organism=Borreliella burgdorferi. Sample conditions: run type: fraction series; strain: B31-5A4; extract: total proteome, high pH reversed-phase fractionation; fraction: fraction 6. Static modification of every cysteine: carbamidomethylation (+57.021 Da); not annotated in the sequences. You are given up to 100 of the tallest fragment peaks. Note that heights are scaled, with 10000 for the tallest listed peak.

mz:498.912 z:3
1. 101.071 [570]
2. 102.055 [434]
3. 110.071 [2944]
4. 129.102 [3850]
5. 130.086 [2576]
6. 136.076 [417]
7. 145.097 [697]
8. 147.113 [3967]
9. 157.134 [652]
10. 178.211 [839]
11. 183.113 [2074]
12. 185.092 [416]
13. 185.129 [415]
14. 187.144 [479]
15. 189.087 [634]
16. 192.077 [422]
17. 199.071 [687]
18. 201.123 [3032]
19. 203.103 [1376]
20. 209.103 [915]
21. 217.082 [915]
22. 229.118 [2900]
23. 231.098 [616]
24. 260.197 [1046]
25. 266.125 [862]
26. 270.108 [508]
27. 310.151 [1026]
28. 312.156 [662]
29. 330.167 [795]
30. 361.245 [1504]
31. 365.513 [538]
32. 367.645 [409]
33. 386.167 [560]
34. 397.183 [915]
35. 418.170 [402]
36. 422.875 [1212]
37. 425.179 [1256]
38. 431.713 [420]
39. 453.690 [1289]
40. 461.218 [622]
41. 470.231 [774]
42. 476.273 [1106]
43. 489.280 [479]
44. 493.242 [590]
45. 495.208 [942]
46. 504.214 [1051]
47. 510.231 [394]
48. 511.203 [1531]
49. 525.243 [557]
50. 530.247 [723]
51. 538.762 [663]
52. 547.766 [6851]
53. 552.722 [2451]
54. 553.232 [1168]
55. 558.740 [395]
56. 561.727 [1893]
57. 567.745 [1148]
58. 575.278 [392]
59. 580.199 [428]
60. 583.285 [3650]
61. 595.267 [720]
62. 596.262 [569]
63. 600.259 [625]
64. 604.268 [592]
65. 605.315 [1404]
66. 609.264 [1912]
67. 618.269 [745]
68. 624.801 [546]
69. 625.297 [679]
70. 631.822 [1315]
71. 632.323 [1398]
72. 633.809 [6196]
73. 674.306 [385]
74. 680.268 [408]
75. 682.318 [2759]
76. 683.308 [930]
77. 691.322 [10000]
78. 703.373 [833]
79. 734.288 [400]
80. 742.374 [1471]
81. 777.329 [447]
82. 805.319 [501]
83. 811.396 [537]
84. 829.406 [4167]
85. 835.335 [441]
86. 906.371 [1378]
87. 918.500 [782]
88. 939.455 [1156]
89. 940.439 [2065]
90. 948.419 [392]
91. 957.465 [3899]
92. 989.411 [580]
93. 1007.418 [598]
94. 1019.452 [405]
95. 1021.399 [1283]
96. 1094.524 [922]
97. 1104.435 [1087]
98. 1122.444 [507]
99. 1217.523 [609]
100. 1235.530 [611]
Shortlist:
1. LN[+0.9840]TAHQSHEDTIK | almost certain, 99%
Mods: deamidation on N2 | Molecular formula: C62H99N19O24 | Calculated mass: 1493.7110 Da | Share of listed intensity explained: 68% | Bonds covered: 12 of 12 | Observed mass: 1493.714 Da
Annotation:
147.11,y1 +K
260.20,y2 +I
361.25,y3 +T
476.27,y4 +D
605.32,y5 +E
742.37,y6 +H
829.41,y7 +S
957.47,y8 +Q
1094.52,y9 +H
547.77,y9++
583.29,y10++ +A
633.81,y11++ +T
422.88,y11+++
691.32,y12++ +N[+0.9840]
461.22,y12+++
229.12,b2 +LN[+0.9840]
330.17,b3 +T
1019.45,b9
510.23,b9++
567.75,b10++ +D
1235.53,b11 +T
618.27,b11++
129.10,y1-H2O
130.09,y1-NH3
811.40,y7-H2O
939.46,y8-H2O
940.44,y8-NH3
470.23,y8-H2O++
538.76,y9-H2O++
624.80,y11-H2O++
625.30,y11-NH3++
682.32,y12-H2O++
312.16,b3-H2O
558.74,b10-H2O++
1217.52,b11-H2O
609.26,b11-H2O++
201.12,a2
189.09,internal N[+0.9840]T-CO
199.07,internal N[+0.9840]T-H2O
209.10,internal AH
217.08,internal N[+0.9840]T
266.13,internal HQ
310.15,internal TAH
425.18,internal N[+0.9840]TAH
101.07,imm(Q)
102.06,imm(E)
110.07,imm(H)